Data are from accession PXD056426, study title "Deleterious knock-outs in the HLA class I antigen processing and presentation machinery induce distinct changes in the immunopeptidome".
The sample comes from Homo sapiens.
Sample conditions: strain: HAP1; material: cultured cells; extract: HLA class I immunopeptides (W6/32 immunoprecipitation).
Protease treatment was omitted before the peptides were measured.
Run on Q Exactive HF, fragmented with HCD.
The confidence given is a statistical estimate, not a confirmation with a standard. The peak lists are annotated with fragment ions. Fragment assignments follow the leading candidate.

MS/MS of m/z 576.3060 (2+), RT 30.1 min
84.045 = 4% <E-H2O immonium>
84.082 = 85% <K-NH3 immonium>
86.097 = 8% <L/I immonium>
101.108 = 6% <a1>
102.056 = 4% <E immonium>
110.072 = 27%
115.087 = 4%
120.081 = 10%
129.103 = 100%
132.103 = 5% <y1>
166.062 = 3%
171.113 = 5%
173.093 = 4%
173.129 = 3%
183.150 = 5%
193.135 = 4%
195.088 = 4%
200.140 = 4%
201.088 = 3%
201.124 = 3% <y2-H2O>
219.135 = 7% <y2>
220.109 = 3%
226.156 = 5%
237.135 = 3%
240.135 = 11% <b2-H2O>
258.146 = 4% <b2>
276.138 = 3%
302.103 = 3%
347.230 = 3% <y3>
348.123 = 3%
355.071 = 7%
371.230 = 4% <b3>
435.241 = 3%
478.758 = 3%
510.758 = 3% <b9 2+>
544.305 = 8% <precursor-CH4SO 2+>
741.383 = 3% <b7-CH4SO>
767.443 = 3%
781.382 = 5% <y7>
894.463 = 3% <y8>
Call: KEISEAM[+15.9949]KSL - confident
Modified residues: oxidation on M7
Molecular formula: C48H86N12O18S
Precursor error: +6.1 ppm
Explained intensity: 44%
Backbone bonds with an ion: 5 of 9
Source protein: Kinetochore-associated protein NSL1 homolog (NSL1, Q96IY1)
Protein positions: 182-191
Observed mass: 1150.597 Da